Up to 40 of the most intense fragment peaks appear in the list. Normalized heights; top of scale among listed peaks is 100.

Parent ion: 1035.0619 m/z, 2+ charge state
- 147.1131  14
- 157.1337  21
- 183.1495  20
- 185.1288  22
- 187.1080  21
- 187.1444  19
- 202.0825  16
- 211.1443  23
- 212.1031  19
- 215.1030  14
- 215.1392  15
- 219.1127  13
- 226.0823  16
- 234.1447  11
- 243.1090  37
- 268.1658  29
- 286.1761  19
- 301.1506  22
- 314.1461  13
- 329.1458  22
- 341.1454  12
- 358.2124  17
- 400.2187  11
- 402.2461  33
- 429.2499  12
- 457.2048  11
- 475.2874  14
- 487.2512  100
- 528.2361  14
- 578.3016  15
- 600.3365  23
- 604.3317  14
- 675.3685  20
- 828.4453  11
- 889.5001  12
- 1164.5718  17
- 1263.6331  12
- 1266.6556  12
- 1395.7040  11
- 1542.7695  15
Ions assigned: 147.1131 y1; 202.0825 b2; 301.1506 b3; 400.2187 b4
Sequence: SNVVLVVIDAEQGIIEQDK - 0.60
Observed mass: 2068.109 Da

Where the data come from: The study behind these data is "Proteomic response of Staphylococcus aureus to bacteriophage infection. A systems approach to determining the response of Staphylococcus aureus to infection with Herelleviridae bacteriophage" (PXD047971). Sample origin: Staphylococcus aureus. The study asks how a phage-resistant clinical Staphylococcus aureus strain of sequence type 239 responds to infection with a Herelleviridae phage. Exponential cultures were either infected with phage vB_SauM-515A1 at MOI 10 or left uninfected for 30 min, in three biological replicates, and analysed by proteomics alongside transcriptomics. Sample conditions: strain: SA191REV (sequence type 239); material: cells; medium: LB. The peptides come from proteins digested with trypsin. Instrument | Q Exactive HF.